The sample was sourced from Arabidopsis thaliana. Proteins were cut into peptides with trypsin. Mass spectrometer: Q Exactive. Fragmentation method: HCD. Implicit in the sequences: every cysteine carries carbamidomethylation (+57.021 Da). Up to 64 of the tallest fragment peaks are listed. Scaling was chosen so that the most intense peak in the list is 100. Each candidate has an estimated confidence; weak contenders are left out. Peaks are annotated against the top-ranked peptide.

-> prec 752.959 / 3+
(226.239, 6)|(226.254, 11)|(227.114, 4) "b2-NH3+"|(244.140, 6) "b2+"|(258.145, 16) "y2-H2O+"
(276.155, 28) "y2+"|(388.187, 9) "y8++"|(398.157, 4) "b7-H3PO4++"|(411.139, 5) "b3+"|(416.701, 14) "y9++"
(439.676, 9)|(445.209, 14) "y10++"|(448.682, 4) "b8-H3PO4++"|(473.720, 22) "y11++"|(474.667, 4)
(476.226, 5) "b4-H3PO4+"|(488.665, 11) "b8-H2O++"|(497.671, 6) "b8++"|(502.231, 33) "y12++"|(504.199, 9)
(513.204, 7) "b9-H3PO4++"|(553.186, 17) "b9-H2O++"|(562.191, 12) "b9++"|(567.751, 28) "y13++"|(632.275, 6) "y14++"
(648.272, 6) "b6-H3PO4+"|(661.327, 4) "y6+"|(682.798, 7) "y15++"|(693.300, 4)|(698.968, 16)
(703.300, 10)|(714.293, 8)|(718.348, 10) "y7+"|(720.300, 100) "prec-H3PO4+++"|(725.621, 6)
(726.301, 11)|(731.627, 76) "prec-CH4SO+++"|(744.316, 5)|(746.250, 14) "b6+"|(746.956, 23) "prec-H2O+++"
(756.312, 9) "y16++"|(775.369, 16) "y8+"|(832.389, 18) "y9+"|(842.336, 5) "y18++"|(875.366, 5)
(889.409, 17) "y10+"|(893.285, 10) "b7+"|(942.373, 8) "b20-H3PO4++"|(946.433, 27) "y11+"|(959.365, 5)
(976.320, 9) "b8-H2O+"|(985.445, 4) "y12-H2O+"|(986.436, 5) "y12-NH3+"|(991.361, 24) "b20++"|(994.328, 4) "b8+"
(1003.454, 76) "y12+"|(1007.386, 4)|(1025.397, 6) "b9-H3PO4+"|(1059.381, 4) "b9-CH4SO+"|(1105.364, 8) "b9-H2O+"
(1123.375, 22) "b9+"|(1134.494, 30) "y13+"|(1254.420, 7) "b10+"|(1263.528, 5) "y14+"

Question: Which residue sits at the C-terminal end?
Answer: It is lysine (K).

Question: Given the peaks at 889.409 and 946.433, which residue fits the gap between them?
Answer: Peak-to-peak difference 57.024; matches glycine (G), residue mass 57.021.

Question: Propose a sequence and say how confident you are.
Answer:
- SRS(+79.97)YGDM(+15.99)TEMGGGGGGGGRDEK - 98%

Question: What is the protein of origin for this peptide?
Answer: Putative clathrin assembly protein At2g25430 (At2g25430, Q8LF20), residues 219 to 240; number of other genes with the same peptide: 1.

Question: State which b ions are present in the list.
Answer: b2, b3, b6, b7, b8, b9, b10 and b20.